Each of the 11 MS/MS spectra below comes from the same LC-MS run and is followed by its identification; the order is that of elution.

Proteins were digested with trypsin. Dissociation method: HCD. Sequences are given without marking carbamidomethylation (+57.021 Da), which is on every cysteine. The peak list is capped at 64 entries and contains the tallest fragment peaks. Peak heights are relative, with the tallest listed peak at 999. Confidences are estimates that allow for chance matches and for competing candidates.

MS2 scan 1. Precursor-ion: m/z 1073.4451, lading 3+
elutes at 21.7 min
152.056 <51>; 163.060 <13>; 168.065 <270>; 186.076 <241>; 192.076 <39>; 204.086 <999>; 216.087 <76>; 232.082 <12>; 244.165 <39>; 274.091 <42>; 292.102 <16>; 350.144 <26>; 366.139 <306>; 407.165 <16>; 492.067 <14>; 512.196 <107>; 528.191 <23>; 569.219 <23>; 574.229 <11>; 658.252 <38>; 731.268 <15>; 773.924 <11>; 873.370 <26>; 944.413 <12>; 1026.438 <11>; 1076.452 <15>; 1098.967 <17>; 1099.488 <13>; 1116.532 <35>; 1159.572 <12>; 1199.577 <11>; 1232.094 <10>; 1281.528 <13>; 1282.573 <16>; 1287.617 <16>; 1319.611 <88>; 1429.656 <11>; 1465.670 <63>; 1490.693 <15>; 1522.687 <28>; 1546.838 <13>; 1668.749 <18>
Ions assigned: y2 +PK (244.165); b5 (574.229); b8 +LAD (873.370); oxonium HexNAc-2H2O (168.065); oxonium HexNAc-H2O (186.076); oxonium HexNAc (204.086); oxonium NeuAc-H2O (274.091); oxonium NeuAc (292.102); oxonium HexHexNAc (366.139); oxonium HexHexNAcFuc (512.196); oxonium Hex2HexNAc (528.191); Y0 (1116.532); Y1 (1319.611); Y1+Fuc (1465.670); Y2 (1522.687); Y2+Fuc (1668.749)
Matches:
- N[+2100.7615]ECGILADPK picked at isotope +1 - strong, 90%
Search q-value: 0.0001; Measured neutral mass: 3217.313 Da (M+1 peak)

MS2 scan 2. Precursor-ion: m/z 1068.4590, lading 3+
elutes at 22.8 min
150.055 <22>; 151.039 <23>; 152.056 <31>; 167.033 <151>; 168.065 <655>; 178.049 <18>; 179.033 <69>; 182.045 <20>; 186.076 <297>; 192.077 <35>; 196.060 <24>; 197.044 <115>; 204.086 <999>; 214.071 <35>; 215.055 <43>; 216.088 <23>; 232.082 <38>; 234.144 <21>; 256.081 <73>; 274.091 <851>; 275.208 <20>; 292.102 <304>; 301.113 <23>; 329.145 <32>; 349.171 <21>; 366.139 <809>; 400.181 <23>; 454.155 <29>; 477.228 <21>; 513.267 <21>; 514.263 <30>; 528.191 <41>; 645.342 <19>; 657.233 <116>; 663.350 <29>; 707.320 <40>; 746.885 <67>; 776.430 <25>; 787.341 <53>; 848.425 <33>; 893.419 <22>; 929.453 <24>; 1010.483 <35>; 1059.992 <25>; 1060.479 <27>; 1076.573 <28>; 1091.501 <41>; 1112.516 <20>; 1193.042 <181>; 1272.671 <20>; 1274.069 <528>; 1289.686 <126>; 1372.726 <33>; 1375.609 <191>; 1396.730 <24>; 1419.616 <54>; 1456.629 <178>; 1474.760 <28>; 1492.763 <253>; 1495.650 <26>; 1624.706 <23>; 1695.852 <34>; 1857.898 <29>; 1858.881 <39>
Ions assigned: y2 +KK (275.208); y5 +CID (663.350); y6 +I (776.430); y9 +TAQ (1076.573); b5 (514.263); y5-H2O (645.342); oxonium HexNAc-2H2O (168.065); oxonium HexNAc-H2O (186.076); oxonium HexNAc (204.086); oxonium NeuAc-H2O (274.091); oxonium NeuAc (292.102); oxonium HexHexNAc (366.139); oxonium Hex2HexNAc (528.191); oxonium HexHexNAcNeuAc (657.233); Y1++ (746.885); Y2++ (848.425); Y3++ (929.453); Y4++ (1010.483); Y5++ (1091.501); Y0 (1289.686); Y1 (1492.763); Y2 (1695.852); Y3 (1857.898)
Matches:
- NVTAQICIDKK with an N-glycan of about 1914 Da, composition not settled - strong, 90%
Measured neutral mass: 3202.355 Da

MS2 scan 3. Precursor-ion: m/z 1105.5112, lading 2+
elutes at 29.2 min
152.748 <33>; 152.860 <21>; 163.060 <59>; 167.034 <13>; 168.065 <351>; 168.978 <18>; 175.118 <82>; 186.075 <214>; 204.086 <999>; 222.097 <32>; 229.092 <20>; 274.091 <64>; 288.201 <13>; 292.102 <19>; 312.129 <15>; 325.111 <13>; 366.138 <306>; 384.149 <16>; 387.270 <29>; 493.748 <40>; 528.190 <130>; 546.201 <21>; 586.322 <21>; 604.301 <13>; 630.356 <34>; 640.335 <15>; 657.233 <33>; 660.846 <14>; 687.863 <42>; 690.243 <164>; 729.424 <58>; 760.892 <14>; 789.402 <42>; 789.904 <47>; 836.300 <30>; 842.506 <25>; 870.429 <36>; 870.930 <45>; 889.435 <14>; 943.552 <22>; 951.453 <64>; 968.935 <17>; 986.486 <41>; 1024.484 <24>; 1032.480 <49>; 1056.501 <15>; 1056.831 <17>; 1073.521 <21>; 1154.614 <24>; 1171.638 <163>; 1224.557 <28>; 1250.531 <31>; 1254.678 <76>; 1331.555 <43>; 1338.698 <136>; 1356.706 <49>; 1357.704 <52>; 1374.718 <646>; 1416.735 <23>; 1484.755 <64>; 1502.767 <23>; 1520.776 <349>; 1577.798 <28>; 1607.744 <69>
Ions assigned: y1 +R (175.118); y3 +LV (387.270); y5 +NE (630.356); y6 +V (729.424); y7 +I (842.506); y8 +T (943.552); b2 +NN (229.092); b3-H2O (312.129); oxonium HexNAc-2H2O (168.065); oxonium HexNAc-H2O (186.075); oxonium HexNAc (204.086); oxonium HexHexNAc (366.138); oxonium Hex2HexNAc (528.190); Y0++ (586.322); Y1++ (687.863); Y1+Fuc++ (760.892); Y2++ (789.402); Y3++ (870.429); Y4++ (951.453); Y5++ (1032.480); Y0 (1171.638); Y1 (1374.718); Y1+Fuc (1520.776); Y2 (1577.798); Y2++ M+1 (789.904); Y3++ M+1 (870.930)
Matches:
- NNTIVNELVR plus an N-glycan near 1038 Da; its composition is open - strong, 90%
Measured neutral mass: 2209.008 Da

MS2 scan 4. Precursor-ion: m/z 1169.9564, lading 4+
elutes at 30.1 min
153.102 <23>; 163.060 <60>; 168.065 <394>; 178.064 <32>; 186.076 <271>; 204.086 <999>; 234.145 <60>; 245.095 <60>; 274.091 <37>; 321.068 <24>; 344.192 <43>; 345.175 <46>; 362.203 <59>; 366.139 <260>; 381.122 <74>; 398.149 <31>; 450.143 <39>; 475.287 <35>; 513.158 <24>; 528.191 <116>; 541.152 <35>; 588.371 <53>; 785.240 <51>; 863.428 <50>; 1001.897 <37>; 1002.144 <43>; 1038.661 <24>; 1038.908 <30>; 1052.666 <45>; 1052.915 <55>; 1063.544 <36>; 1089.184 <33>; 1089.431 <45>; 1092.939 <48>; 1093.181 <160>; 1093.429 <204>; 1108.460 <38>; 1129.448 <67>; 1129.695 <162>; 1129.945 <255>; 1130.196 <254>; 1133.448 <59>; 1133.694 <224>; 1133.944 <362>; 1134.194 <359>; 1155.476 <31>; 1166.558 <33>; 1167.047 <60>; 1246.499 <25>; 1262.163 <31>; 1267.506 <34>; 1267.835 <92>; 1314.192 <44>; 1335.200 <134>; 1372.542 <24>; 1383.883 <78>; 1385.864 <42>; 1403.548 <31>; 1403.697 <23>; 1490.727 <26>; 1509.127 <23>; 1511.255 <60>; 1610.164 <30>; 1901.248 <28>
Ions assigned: y2 +SK (234.145); y3 +Q (362.203); y4 +I (475.287); y5 +L (588.371); y7 +CD (863.428); y9 +TV (1063.544); b3 +YGC (381.122); b4 +C (541.152); b6 +PM[+15.9949] (785.240); y3-H2O (344.192); y3-NH3 (345.175); a4 (513.158); oxonium HexNAc-2H2O (168.065); oxonium HexNAc-H2O (186.076); oxonium HexNAc (204.086); oxonium HexHexNAc (366.139); oxonium Hex2HexNAc (528.191); Y4++++ (1133.448); Y0+++ (1267.506); Y1+++ (1335.200); Y1+Fuc+++ (1383.883); internal-PM[+15.9949] (245.095); internal-CC (321.068); Y4++++ M+1 (1133.694); Y4++++ M+2 (1133.944); Y4++++ M+3 (1134.194); Y0+++ M+1 (1267.835)
Matches:
- YGCCPM[+15.9949]PN[+876.3223]ATCCSDHLHCCPQDTVCDLIQSK - strong, 90%
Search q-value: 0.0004; Measured neutral mass: 4675.796 Da

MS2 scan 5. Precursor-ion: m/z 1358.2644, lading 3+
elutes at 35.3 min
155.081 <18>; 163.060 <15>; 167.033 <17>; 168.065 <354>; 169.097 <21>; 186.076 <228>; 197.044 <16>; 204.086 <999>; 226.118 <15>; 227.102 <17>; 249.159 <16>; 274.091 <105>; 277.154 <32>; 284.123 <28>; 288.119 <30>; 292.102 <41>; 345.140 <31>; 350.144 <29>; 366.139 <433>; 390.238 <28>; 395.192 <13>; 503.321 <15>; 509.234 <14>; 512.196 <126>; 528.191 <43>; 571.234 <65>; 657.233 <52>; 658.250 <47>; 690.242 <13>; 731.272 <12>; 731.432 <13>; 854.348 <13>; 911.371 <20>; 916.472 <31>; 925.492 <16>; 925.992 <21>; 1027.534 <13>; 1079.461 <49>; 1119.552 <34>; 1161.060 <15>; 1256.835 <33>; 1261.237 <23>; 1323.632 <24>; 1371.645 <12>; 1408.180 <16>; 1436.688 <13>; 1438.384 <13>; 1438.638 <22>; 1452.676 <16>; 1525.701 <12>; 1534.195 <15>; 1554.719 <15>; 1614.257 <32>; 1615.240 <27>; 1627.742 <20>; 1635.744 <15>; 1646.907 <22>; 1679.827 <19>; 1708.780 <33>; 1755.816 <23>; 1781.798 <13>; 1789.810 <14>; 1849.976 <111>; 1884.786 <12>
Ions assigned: y9 (916.472); b2 +YI (277.154); b3 +I (390.238); b4 +I (503.321); b6 +LD (731.432); a2 (249.159); oxonium HexNAc-2H2O (168.065); oxonium HexNAc-H2O (186.076); oxonium HexNAc (204.086); oxonium NeuAc-H2O (274.091); oxonium NeuAc (292.102); oxonium HexHexNAc (366.139); oxonium HexHexNAcFuc (512.196); oxonium Hex2HexNAc (528.191); oxonium HexHexNAcNeuAc (657.233); Y1++ (925.492); Y0 (1646.907); Y1 (1849.976); internal-PA (169.097); internal-DPA (284.123); internal-NET (345.140); Y1++ M+1 (925.992)
Matches:
- YIIILDPAISGN[+2424.8671]ETK picked at isotope +1 - strong, 90%
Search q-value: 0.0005; Measured neutral mass: 4071.771 Da (M+1 peak)

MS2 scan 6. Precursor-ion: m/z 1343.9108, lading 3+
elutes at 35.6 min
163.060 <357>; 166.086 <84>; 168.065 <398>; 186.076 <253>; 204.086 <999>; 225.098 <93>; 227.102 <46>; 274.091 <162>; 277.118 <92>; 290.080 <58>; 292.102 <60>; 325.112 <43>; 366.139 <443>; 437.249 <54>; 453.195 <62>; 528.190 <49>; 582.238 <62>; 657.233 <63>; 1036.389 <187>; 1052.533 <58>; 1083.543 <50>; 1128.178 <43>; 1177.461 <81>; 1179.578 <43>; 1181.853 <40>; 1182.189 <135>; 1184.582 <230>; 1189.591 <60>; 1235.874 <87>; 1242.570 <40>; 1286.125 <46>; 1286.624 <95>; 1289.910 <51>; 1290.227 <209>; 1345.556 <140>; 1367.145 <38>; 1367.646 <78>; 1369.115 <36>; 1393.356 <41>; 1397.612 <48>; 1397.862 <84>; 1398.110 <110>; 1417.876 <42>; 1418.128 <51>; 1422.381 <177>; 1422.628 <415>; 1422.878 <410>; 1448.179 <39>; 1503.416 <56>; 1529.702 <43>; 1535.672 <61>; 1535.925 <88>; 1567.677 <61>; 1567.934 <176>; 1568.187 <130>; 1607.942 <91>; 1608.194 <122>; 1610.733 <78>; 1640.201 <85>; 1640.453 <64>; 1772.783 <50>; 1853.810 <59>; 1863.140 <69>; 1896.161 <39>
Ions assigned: b2 +HS (225.098); b4 +VL (437.249); b9 (1052.533); b10 +H (1189.591); oxonium HexNAc-2H2O (168.065); oxonium HexNAc-H2O (186.076); oxonium HexNAc (204.086); oxonium HexHexNAc (366.139); oxonium Hex2HexNAc (528.190); Y1++ (1184.582); Y2++ (1286.125); Y3++ (1367.145); Y4++ (1448.179); Y2++ M+1 (1286.624); Y3++ M+1 (1367.646)
Matches:
- HSVLWNAMIHPLCNMTLK, glycosylated (about 1865 Da of glycan, composition uncertain) - strong, 90%
Measured neutral mass: 4028.711 Da

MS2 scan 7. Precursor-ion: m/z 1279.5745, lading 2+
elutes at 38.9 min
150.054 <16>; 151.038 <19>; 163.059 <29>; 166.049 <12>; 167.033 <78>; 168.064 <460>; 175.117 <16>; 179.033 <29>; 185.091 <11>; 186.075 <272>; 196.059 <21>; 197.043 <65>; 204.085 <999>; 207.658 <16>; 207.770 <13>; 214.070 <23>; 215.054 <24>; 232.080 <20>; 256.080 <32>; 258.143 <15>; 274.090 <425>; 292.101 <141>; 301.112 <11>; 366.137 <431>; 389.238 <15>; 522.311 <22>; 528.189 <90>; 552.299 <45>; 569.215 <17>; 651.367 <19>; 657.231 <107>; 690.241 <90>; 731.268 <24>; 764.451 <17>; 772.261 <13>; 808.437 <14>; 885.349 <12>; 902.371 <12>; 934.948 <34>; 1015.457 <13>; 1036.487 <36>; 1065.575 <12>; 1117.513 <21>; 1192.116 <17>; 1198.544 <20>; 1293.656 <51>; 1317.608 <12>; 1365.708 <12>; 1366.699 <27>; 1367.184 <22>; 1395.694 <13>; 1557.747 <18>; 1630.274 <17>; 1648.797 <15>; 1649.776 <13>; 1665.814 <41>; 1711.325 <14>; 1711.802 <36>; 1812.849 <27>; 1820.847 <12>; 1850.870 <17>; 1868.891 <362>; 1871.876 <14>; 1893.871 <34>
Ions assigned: y3 +LEK (389.238); y4 +Y (552.299); y5 +V (651.367); y6 +L (764.451); y11 (1365.708); b3 +DNA (301.112); b8 (902.371); b9 +L (1015.457); y2-H2O (258.143); b7-NH3 (772.261); b8-NH3 (885.349); oxonium HexNAc-2H2O (168.064); oxonium HexNAc-H2O (186.075); oxonium HexNAc (204.085); oxonium HexHexNAc (366.137); oxonium Hex2HexNAc (528.189); Y1++ (934.948); Y2++ (1036.487); Y3++ (1117.513); Y4++ (1198.544); Y0 (1665.814); Y1 (1868.891)
Matches:
- DNATEEEILVYLEK carrying about 892 Da of N-glycan of unsettled composition - strong, 90%
Measured neutral mass: 2557.134 Da

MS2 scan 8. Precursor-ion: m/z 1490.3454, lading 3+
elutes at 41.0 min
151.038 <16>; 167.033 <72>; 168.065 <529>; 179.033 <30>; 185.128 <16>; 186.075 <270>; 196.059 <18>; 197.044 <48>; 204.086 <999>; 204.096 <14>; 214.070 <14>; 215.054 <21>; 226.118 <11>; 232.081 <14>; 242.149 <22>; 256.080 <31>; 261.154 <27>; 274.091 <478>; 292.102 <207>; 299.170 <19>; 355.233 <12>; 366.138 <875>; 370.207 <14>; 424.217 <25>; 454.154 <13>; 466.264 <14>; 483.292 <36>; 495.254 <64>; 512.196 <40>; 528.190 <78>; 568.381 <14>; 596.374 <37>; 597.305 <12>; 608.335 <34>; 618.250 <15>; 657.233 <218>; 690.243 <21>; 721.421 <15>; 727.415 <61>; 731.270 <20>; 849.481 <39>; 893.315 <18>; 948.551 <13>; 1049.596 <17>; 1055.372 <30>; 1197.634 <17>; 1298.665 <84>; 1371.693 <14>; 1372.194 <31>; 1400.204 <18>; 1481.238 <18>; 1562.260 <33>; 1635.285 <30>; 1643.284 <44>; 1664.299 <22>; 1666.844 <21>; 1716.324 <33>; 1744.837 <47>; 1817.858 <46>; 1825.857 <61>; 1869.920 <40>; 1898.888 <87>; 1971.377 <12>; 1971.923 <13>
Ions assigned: y2 +NK (261.154); y3 +Y (424.217); y4 +A (495.254); y5 +I (608.335); y6 +I (721.421); y7 +Q (849.481); y8 +V (948.551); y9 +T (1049.596); y14 (1666.844); b2 +AI (185.128); b5 +IQG (483.292); b6 +L (596.374); b7 +M (727.415); b5-NH3 (466.264); a6 (568.381); oxonium HexNAc-2H2O (168.065); oxonium HexNAc-H2O (186.075); oxonium HexNAc (204.086); oxonium NeuAc-H2O (274.091); oxonium NeuAc (292.102); oxonium HexHexNAc (366.138); oxonium Hex2HexNAc (528.190); oxonium HexHexNAcNeuAc (657.233); Y1++ (1298.665); Y2++ (1400.204); Y3++ (1481.238); Y4++ (1562.260); Y5++ (1643.284); internal-IQ (242.149); internal-IQG (299.170); internal-IIQ (355.233); internal-PDQNY (618.250)
Matches:
- AIIQGLMPDQNYTVQIIAYNK carrying about 2076 Da of N-glycan of unsettled composition - strong, 90%
Measured neutral mass: 4468.014 Da

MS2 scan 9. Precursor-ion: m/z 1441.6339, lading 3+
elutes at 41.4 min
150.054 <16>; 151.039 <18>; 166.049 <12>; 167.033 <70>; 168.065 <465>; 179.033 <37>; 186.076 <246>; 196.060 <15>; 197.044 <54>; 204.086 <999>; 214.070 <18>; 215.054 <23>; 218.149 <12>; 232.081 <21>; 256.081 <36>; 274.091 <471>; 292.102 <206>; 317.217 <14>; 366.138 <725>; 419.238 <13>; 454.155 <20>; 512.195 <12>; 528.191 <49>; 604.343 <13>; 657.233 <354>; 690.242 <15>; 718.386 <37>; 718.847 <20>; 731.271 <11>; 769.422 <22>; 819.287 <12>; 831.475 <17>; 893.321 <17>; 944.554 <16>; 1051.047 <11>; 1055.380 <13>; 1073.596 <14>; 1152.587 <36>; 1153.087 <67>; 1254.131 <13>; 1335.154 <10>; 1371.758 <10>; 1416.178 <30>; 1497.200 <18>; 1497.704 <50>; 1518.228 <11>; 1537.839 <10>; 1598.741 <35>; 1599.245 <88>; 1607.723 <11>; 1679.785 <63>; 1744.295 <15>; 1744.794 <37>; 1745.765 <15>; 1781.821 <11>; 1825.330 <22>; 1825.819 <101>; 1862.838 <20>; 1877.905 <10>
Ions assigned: y2 +AK (218.149); y3 +V (317.217); y5 +TW (604.343); y6 +N (718.386); y7 +I (831.475); y8 +L (944.554); y9 +E (1073.596); y12 +ANL (1371.758); oxonium HexNAc-2H2O (168.065); oxonium HexNAc-H2O (186.076); oxonium HexNAc (204.086); oxonium NeuAc-H2O (274.091); oxonium NeuAc (292.102); oxonium HexHexNAc (366.138); oxonium HexHexNAcFuc (512.195); oxonium Hex2HexNAc (528.191); oxonium HexHexNAcNeuAc (657.233); Y0++ (1051.047); Y1++ (1152.587); Y2++ (1254.131); Y3++ (1335.154); Y4++ (1416.178); Y5++ (1497.200); Y1++ M+1 (1153.087); Y5++ M+1 (1497.704)
Matches:
- VLSN[+2221.7878]NSDANLELINTWVAK - strong, 90%
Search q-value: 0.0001; Measured neutral mass: 4321.880 Da

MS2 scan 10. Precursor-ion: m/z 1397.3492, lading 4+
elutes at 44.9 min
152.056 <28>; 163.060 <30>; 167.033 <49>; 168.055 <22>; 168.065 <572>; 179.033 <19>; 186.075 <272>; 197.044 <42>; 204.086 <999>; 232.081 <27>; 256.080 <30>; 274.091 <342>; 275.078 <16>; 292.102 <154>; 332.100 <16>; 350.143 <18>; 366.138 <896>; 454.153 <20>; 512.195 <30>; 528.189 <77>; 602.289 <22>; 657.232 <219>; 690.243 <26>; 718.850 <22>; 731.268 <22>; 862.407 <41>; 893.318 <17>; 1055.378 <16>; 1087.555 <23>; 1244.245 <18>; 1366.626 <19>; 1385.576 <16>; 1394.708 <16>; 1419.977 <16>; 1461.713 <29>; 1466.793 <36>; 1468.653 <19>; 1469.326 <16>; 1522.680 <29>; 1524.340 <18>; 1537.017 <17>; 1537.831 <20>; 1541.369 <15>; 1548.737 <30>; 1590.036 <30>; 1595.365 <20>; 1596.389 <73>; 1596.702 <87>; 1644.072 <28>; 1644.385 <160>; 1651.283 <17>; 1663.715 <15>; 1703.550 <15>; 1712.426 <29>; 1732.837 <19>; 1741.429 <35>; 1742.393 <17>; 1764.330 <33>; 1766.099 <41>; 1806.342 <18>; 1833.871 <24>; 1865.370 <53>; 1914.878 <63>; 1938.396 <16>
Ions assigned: y5 (602.289); y7 +PY (862.407); y9 +PK (1087.555); y12 +PNY (1461.713); y13 +S (1548.737); y15 +IA (1732.837); b2 +NC (275.078); b3 +G (332.100); oxonium HexNAc-2H2O (168.065); oxonium HexNAc-H2O (186.075); oxonium HexNAc (204.086); oxonium NeuAc-H2O (274.091); oxonium NeuAc (292.102); oxonium HexHexNAc (366.138); oxonium HexHexNAcFuc (512.195); oxonium Hex2HexNAc (528.189); oxonium HexHexNAcNeuAc (657.232); Y1++ (1865.370); Y1+Fuc++ (1938.396)
Matches:
- NCGVN[+2059.7349]CSGDVFTALIGEIASPNYPKPYPENSR - strong, 90%
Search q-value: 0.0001; Measured neutral mass: 5585.368 Da

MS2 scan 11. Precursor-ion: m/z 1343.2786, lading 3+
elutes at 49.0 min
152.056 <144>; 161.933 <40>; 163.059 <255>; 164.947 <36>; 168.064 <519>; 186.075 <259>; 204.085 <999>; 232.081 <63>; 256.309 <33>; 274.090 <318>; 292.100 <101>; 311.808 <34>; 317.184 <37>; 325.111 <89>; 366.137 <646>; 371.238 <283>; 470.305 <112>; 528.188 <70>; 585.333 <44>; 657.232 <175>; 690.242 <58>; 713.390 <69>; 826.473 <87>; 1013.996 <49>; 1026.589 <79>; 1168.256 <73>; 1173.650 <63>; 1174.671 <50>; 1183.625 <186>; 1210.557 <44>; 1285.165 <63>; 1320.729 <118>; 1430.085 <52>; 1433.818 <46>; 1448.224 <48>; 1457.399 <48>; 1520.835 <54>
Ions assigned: y3 +PVR (371.238); y4 +V (470.305); y5 +D (585.333); y6 +Q (713.390); y7 +L (826.473); y9 +TV (1026.589); y10 +F (1173.650); y11 +F (1320.729); y12 +L (1433.818); y13 +S (1520.835); oxonium HexNAc-2H2O (168.064); oxonium HexNAc-H2O (186.075); oxonium HexNAc (204.085); oxonium HexHexNAc (366.137); oxonium Hex2HexNAc (528.188); Y1++ (1183.625); Y2++ (1285.165)
Matches:
- VSNQTLSLFFTVLQDVPVR plus an N-glycan near 1865 Da; its composition is open - strong, 90%
Measured neutral mass: 4026.814 Da